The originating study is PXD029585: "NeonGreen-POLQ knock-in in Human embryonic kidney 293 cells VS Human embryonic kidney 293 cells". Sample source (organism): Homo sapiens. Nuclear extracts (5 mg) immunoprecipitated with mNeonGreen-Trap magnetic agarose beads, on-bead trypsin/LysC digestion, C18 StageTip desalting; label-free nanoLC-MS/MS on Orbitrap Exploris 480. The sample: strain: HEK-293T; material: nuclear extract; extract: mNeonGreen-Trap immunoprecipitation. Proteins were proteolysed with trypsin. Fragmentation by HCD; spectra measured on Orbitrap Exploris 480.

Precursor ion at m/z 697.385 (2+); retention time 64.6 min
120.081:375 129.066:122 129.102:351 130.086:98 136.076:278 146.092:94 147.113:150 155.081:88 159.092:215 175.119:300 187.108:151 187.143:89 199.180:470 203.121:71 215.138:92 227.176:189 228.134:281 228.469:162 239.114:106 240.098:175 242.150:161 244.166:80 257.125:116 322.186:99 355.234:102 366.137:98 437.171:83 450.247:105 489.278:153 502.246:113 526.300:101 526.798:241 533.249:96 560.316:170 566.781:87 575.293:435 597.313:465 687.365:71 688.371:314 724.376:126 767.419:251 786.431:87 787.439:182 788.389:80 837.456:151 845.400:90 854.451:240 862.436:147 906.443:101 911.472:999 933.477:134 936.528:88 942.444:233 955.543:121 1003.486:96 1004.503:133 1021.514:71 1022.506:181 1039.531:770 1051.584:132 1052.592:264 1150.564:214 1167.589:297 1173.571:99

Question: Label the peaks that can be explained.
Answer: 175.12 y1 +R, 322.19 y2 +F, 450.25 y3 +Q, 597.31 y4 +F, 767.42 y6 +AV, 854.45 y7 +S, 911.47 y8 +G, 1039.53 y9 +Q, 1167.59 y10 +Q, 227.18 b2 +LL, 355.23 b3 +Q, 1021.51 y9-H2O, 1022.51 y9-NH3, 1150.56 y10-NH3, 575.29 y10-H2O++, 199.18 a2, 688.37 parent-H2O++, 242.15 int(LQ), 257.13 int(QQ), 120.08 imm F

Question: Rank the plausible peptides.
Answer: LLQQGSAVFQFR
Confidence in the match: 0.99

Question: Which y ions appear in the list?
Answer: y1, y2, y3, y4, y6, y7, y8, y9 and y10.

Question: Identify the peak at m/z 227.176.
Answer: Ion: b2. m/z: 227.176. Corresponds to the first 2 residues (LL), charge 1+.

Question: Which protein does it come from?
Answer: Dolichol kinase (DOLK, Q9UPQ8), residues 63 to 74.

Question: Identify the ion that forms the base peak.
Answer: The peak at m/z 911.472 is y8: the last 8 residues (GSAVFQFR), charge 1+.